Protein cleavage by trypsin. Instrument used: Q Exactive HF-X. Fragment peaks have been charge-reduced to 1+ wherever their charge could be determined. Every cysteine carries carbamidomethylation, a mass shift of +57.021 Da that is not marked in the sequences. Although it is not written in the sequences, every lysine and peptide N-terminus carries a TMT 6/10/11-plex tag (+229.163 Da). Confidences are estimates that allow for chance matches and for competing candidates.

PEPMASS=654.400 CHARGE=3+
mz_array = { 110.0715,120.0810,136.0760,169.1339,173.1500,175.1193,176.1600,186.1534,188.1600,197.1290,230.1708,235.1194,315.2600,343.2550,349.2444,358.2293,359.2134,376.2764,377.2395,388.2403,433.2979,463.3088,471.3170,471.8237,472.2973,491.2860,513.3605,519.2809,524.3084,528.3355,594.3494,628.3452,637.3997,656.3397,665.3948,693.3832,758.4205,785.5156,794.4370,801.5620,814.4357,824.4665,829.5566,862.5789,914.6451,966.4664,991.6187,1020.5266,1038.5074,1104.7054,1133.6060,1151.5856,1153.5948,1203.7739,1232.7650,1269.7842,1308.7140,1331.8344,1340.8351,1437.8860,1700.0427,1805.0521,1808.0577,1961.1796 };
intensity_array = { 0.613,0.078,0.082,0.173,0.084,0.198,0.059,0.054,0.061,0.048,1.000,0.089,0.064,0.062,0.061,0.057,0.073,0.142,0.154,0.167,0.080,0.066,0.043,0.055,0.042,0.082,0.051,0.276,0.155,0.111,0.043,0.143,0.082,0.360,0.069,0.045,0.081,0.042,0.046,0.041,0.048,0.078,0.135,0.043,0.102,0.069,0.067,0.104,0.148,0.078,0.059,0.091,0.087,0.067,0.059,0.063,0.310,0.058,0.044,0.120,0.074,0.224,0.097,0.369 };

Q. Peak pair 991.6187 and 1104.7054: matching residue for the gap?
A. The gap amounts to 113.0867; the matching residue is leucine or isoleucine (L/I) at residue mass 113.0841.

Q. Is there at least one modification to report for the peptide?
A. None to report.

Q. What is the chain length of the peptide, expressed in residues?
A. It contains 10 residues.

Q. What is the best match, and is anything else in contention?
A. FFPHVLEKEK
Match probability: 99%
Could also be: none

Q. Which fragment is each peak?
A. 110.0715 is imm(H), 120.0810 is imm(F), 230.1708 is cleaved tag, 349.2444 is a1, 376.2764 is y1, 377.2395 is b1, 524.3084 is b2, 758.4205 is b4, 862.5789 is y3, 991.6187 is y4, 1104.7054 is y5, 1203.7739 is y6, 1340.8351 is y7, 1437.8860 is y8, 1961.1796 is parent

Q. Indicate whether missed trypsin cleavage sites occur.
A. Missed after K8; count 1.

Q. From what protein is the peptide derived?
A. DNA replication complex GINS protein SLD5 (GINS4, Q9BRT9), residues 103 to 112.

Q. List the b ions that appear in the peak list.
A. b1, b2 and b4.